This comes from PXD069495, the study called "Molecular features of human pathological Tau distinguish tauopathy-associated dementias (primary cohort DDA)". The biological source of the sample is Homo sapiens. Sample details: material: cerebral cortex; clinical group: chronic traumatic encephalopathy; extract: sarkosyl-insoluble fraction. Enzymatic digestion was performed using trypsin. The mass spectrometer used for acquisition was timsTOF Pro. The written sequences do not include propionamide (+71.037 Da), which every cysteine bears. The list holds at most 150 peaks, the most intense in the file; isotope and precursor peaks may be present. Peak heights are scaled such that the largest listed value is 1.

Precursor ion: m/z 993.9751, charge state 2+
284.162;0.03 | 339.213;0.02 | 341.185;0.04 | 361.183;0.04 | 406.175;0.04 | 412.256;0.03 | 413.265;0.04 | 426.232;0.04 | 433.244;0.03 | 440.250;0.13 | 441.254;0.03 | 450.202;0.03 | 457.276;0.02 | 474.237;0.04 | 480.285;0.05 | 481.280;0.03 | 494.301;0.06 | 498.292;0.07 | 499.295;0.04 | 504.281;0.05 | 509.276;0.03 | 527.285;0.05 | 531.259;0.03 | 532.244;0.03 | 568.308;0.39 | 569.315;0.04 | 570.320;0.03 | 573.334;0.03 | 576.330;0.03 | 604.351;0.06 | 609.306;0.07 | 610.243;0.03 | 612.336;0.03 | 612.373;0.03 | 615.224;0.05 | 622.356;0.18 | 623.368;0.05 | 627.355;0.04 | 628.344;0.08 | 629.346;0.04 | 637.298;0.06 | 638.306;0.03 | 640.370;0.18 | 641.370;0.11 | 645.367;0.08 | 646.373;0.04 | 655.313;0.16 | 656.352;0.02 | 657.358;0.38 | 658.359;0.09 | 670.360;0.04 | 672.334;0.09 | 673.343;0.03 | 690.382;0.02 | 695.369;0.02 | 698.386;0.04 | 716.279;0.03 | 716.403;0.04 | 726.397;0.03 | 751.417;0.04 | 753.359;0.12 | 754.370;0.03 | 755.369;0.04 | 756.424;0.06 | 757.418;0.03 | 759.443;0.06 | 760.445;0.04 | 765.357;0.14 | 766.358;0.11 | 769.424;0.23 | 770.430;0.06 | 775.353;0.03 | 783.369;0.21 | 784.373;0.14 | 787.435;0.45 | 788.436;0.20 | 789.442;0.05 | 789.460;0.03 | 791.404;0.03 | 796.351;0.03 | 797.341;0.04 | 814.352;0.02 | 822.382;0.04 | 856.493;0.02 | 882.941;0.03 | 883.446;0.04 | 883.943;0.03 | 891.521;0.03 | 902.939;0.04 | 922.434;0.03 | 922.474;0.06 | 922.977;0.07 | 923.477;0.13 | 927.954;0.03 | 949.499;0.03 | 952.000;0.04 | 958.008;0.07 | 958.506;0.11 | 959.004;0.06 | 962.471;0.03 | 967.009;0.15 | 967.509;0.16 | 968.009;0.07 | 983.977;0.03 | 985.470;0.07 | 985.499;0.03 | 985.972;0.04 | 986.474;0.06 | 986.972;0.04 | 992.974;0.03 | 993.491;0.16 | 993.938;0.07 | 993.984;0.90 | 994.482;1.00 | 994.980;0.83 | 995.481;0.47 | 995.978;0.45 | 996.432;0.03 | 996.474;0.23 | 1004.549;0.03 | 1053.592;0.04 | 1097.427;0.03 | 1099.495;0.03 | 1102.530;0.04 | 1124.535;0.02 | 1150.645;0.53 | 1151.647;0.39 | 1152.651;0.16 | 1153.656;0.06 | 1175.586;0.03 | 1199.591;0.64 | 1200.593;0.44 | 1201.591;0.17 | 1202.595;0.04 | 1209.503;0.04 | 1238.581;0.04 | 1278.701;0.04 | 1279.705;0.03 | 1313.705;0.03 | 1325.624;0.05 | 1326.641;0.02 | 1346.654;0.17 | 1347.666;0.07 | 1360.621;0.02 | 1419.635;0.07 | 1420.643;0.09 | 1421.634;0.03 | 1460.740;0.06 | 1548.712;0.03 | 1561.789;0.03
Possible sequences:
1. SPVGVQPILNEHTFCAGM(ox) [35%]
2. anything else [65%]
Neutral mass: 1985.936 Da
Peak identities: 284.162 (b3); 341.185 (b4); 412.256 (a5); 440.250 (b5); 441.254 (b5 M+1); 568.308 (b6); 569.315 (b6 M+1); 570.320 (b6 M+2); 615.224 (y5); 716.279 (y6); 765.357 (y13-18(2+)); 882.941 (b16(2+)); 883.446 (b16(2+) M+1); 883.943 (b16(2+) M+2); 891.521 (b9); 902.939 (b17-17(2+)); 985.470 (prec-17(2+)); 985.972 (prec-17(2+) M+1); 986.474 (prec-17(2+) M+2); 986.972 (prec-17(2+) M+3); 1209.503 (y10); 1419.635 (y12); 1420.643 (y12 M+1); 1421.634 (y12 M+2)